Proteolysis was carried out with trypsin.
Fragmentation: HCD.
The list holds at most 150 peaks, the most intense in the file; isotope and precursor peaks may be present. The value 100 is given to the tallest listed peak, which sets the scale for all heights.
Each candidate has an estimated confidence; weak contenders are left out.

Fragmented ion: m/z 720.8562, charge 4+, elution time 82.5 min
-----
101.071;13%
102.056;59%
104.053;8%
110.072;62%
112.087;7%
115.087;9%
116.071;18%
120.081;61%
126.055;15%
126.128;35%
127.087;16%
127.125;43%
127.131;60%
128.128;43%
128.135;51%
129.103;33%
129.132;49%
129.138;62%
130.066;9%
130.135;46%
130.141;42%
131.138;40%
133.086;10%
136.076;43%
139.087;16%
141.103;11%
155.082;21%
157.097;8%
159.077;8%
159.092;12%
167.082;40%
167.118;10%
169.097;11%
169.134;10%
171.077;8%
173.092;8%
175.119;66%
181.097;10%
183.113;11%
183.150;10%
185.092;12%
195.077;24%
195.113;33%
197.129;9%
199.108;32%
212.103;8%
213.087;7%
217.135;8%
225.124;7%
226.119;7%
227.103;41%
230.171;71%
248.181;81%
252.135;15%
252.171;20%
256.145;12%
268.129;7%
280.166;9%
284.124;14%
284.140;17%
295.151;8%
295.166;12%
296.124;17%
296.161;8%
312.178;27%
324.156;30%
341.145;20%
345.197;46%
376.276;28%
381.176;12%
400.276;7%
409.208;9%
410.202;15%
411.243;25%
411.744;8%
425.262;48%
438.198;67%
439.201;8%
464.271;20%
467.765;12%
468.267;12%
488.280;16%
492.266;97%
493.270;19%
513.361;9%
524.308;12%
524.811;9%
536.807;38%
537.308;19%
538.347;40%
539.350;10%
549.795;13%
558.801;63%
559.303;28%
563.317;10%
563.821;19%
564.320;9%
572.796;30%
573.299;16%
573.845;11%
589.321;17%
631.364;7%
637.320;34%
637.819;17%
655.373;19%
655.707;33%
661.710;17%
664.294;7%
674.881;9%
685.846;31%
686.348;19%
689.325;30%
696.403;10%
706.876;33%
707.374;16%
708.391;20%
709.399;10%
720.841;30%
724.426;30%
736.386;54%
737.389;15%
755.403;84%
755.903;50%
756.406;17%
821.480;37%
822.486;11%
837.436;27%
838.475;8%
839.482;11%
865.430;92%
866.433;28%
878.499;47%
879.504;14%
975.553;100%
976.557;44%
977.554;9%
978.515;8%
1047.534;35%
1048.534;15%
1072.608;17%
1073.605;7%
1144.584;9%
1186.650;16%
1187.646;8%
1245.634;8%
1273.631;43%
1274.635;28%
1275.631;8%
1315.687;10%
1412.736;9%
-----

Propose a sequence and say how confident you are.
[TMT6plex]-DFPFELS[Phospho]PEPPEGGPPGPWILHR
Probability: 99%
Not ruled out: none close

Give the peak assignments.
- immonium E, 102.056
- immonium H, 110.072
- immonium R-NH3, 112.087
- immonium F, 120.081
- reporter ion, 126.128
- internal GP-CO, 127.087
- reporter ion, 127.125
- reporter ion, 127.131
- reporter ion, 128.128
- reporter ion, 128.135
- reporter ion, 129.132
- reporter ion, 129.138
- reporter ion, 130.135
- reporter ion, 130.141
- reporter ion, 131.138
- internal GP, 155.082
- immonium W, 159.092
- internal PP-CO, 167.118
- y1+, 175.119
- internal PP, 195.113
- internal PE-CO, 199.108
- internal GGP, 212.103
- internal PE, 227.103
- whole tag, 230.171
- internal GPP, 252.135
- internal PW-CO, 256.145
- internal PEG, 284.124
- internal PW, 284.140
- y2-NH3+, 295.151
- y2+, 312.178
- internal PEP, 324.156
- internal PEGG, 341.145
- b1+, 345.197
- internal PPEG, 381.176
- y6++, 411.243
- y6++ 13C, 411.744
- y3+, 425.262
- internal PPEGG, 438.198
- internal PPEGG 13C, 439.201
- a2+, 464.271
- y8++, 488.280
- b2+, 492.266
- b2+ 13C, 493.270
- y9++, 536.807
- y9++ 13C, 537.308
- y4+, 538.347
- y4+ 13C, 539.350
- b3+, 589.321
- y13++, 706.876
- y13++ 13C, 707.374
- a4+, 708.391
- a4+ 13C, 709.399
- y5+, 724.426
- b4+, 736.386
- b4+ 13C, 737.389
- y14++, 755.403
- y14++ 13C, 755.903
- y14++ 13C2, 756.406
- y6+, 821.480
- y6+ 13C, 822.486
- a5+, 837.436
- b5+, 865.430
- b5+ 13C, 866.433
- y7+, 878.499
- y7+ 13C, 879.504
- y8+, 975.553
- y8+ 13C, 976.557
- y8+ 13C2, 977.554
- b6+, 978.515
- b7-H3PO4+, 1047.534
- b7-H3PO4+ 13C, 1048.534
- y9+, 1072.608
- y9+ 13C, 1073.605
- b8-H3PO4+, 1144.584
- y11+, 1186.650
- y11+ 13C, 1187.646
- b9-H3PO4+, 1273.631
- b9-H3PO4+ 13C, 1274.635
- b9-H3PO4+ 13C2, 1275.631
- y12+, 1315.687
- y13+, 1412.736

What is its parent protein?
N-terminal kinase-like protein (Scyl1, Q9EQC5), residues 11 to 33.

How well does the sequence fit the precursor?
+2.4 ppm, based on a calculated m/z of 720.8544.